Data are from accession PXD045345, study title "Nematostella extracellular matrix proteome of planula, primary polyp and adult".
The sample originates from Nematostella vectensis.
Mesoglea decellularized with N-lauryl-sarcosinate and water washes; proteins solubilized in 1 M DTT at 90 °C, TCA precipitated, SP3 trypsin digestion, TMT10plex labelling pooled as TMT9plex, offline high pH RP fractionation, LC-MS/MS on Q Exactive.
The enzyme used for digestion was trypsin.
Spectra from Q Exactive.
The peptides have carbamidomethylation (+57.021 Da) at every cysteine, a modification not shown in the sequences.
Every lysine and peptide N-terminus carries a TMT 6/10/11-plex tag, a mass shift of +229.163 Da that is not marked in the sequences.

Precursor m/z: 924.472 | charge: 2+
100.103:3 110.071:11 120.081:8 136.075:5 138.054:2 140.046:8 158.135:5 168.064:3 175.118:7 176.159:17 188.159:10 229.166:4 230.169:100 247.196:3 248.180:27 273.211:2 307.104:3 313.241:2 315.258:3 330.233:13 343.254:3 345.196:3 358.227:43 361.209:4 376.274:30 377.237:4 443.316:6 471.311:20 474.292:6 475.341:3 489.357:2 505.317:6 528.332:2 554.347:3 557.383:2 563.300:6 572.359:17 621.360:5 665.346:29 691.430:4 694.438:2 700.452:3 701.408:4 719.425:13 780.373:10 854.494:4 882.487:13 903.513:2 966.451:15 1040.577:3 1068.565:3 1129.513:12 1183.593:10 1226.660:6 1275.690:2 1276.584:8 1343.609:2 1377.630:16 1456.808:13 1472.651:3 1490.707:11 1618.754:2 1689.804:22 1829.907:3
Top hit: QITFYWDCEK
Estimated confidence: 99%
Calculated mass: 1846.9330 Da
Bond coverage: 9 of 9
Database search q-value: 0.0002
Order not fixed by the main ion series: none
Matched peaks:
imm F: 120.081
imm Y: 136.075
cleaved tag: 230.169
a1: 330.233
b1: 358.227
y1: 376.274
a2: 443.316
b2: 471.311
y2: 505.317
b3-18: 554.347
b3: 572.359
y3: 665.346
a4: 691.430
b4: 719.425
y4: 780.373
a5: 854.494
b5: 882.487
y5: 966.451
a6: 1040.577
b6: 1068.565
y6: 1129.513
b7: 1183.593
y7: 1276.584
y8: 1377.630
y9: 1490.707